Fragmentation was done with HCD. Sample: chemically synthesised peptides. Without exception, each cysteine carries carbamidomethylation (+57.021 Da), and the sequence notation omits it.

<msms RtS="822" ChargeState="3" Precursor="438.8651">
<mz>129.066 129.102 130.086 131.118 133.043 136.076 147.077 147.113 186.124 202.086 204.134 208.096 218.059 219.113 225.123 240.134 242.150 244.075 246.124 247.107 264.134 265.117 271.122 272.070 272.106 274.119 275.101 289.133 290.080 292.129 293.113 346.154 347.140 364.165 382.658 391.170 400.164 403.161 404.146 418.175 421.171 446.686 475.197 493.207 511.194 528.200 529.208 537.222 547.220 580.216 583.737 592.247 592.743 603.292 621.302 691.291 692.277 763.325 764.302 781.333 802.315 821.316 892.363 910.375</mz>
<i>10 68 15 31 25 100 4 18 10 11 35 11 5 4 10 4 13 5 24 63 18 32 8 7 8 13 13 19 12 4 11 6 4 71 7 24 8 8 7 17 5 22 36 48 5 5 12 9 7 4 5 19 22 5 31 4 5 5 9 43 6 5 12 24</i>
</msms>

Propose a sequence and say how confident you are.
  IQYECKECGK: 99%

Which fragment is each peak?
129.10  y1-H2O
130.09  y1-NH3
133.04  imm. C(cam)
136.08  imm. Y
147.11  y1
186.12  y2-H2O
204.13  y2
218.06  internal-CG
225.12  b2-NH3
242.15  b2
247.11  y4 2+
264.13  internal-QY-CO
265.12  internal-YE-CO
272.07  internal-EC-H2O
275.10  internal-YE-H2O
289.13  internal-CK
290.08  internal-EC
292.13  internal-QY
293.11  internal-YE
346.15  y3-H2O
347.14  y3-NH3
364.17  y3
382.66  y6-NH3 2+
391.17  y6 2+
400.16  internal-ECK-H2O
403.16  internal-QYE-H2O
418.18  internal-ECK
421.17  internal-QYE
446.69  y7-H2O 2+
475.20  y4-H2O
493.21  y4
537.22  y8 2+
547.22  b8-H2O 2+
592.25  y9-H2O 2+
592.74  y9-NH3 2+
603.29  y5-H2O
621.30  y5
763.33  y6-H2O
764.30  y6-NH3
781.33  y6
892.36  y7-H2O
910.38  y7

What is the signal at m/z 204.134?
It is y2 at m/z 204.134: the last 2 residues (GK), charge 1+.

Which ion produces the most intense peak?
You are looking at imm. Y at m/z 136.076, which corresponds to the immonium ion of tyrosine.

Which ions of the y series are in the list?
y1, y2, y3, y4, y5, y6, y7 and y8.